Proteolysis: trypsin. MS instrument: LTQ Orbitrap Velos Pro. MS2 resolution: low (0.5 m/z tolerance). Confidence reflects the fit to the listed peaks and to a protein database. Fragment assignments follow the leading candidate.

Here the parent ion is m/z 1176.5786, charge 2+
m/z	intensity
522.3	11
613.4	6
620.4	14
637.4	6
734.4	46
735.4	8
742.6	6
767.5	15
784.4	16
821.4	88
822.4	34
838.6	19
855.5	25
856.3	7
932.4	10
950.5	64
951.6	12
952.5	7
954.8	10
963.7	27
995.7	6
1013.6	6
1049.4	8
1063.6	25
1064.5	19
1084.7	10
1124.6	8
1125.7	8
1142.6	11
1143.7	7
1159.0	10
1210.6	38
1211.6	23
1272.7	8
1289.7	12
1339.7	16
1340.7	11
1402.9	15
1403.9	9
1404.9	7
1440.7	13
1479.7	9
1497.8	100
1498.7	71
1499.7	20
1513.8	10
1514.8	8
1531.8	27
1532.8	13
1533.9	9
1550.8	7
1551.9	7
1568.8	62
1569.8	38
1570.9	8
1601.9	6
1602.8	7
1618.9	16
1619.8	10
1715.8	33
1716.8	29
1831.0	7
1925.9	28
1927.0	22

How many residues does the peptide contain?
22 residues.

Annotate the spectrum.
- y4, 522.3
- b7-17, 620.4
- y6, 734.4
- y6+i, 735.4
- b8-17, 767.5
- b8, 784.4
- y7, 821.4
- y7+i, 822.4
- b9, 855.5
- b9+i, 856.3
- y8-18, 932.4
- y8, 950.5
- y8+i, 951.6
- y17^2, 963.7
- b11-18, 995.7
- b11, 1013.6
- y9, 1063.6
- y9+i, 1064.5
- y20^2, 1084.7
- b12-18, 1124.6
- b12, 1142.6
- b12+i, 1143.7
- y10, 1210.6
- y10+i, 1211.6
- b13-17, 1272.7
- b13, 1289.7
- y11, 1339.7
- y11+i, 1340.7
- b14, 1402.9
- b14+i, 1403.9
- y12, 1440.7
- y13-18, 1479.7
- y13, 1497.8
- y13+i, 1498.7
- b15-18, 1513.8
- b15, 1531.8
- b15+i, 1532.8
- y14-18, 1550.8
- y14-18+i, 1551.9
- y14, 1568.8
- y14+i, 1569.8
- b16-17, 1601.9
- b16-17+i, 1602.8
- b16, 1618.9
- b16+i, 1619.8
- y15, 1715.8
- y15+i, 1716.8
- b18, 1831.0
- y17, 1925.9
- y17+i, 1927.0

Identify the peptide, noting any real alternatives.
ALAGNPLFAGTEFIESPDEFAR
Certainty: almost certain
Also possible: none